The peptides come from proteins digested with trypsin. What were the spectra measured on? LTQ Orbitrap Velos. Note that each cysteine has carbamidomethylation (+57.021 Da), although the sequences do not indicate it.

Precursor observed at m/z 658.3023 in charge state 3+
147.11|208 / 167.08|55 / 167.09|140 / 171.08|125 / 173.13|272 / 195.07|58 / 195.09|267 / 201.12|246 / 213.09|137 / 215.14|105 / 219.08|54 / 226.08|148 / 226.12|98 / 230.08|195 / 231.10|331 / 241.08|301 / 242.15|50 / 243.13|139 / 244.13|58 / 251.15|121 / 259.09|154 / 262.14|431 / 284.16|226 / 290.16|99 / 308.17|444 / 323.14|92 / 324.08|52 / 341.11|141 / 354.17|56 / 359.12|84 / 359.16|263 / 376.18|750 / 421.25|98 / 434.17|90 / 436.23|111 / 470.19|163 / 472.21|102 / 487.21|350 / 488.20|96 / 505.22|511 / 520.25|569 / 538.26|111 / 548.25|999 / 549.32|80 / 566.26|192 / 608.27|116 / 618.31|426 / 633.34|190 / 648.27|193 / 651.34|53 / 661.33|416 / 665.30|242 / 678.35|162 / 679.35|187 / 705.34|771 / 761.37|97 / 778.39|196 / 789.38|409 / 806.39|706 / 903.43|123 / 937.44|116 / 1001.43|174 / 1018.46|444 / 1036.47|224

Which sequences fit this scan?
EELGHLQNDMTSLENDK (near certain, 99%)

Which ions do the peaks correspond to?
548.25 b5-H2O; 705.34 y6; 376.18 y3; 806.39 y7; 505.22 y4; 1018.46 b9-H2O; 308.17 int(LGH); 262.14 y2; 618.31 y5; 661.33 b6-H2O; 789.38 b7-H2O; 487.21 y4-H2O; 231.10 a2; 241.08 b2-H2O; 173.13 int(SL-CO); 195.09 int(GH); 359.16 y3-NH3; 201.12 int(SL); 1036.47 b9; 147.11 y1; 230.08 int(ND); 566.26 b5; 679.35 b6; 259.09 b2; 341.11 int(END-H2O); 167.09 int(GH-CO); 243.13 int(EL); 903.43 b8-H2O; 251.15 int(HL); 937.44 y8; 436.23 int(GHLQ); 538.26 a5; 215.14 int(EL-CO); 472.21 int(LEND); 421.25 int(LGHL); 359.12 int(END); 244.13 y2-H2O; 354.17 b3-H2O; 651.34 a6; 242.15 int(LQ)

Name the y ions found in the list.
y1, y2, y3, y4, y5, y6, y7 and y8.